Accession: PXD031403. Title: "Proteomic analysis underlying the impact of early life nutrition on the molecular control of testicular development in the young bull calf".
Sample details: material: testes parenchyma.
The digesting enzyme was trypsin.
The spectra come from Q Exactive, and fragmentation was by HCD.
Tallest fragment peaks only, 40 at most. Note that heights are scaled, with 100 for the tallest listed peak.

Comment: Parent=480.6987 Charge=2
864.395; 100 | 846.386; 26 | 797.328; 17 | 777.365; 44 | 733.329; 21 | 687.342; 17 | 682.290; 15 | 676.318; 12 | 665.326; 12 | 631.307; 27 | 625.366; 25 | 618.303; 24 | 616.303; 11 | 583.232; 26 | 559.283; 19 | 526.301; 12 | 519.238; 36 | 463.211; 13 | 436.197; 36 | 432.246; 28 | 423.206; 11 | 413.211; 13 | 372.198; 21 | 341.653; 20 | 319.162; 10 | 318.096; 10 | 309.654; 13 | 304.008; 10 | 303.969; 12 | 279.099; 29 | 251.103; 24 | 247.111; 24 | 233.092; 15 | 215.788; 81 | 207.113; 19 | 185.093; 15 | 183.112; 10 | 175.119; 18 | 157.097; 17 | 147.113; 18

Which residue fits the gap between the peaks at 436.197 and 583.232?
The gap amounts to 147.035; the matching residue is methionine (M) with oxidation at residue mass 147.035.

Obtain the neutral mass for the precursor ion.
(m/z − 1.00728) × 2 = 959.383 Da.

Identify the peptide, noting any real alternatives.
YDVM[Oxidation]GM[Oxidation]GR
ID confidence: very high
Other candidates: none

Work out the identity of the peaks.
175.119,y1
436.197,y4
583.232,y5
341.653,y6^2
797.328,y7
279.099,b2
372.198,y4-CH4SO
618.303,y6-CH4SO
309.654,y6-CH4SO^2
733.329,y7-CH4SO
251.103,a2

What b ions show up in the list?
b2.

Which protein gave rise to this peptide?
G-patch domain containing 8 (GPATCH8, A0AAA9SQZ6), residues 76 to 83.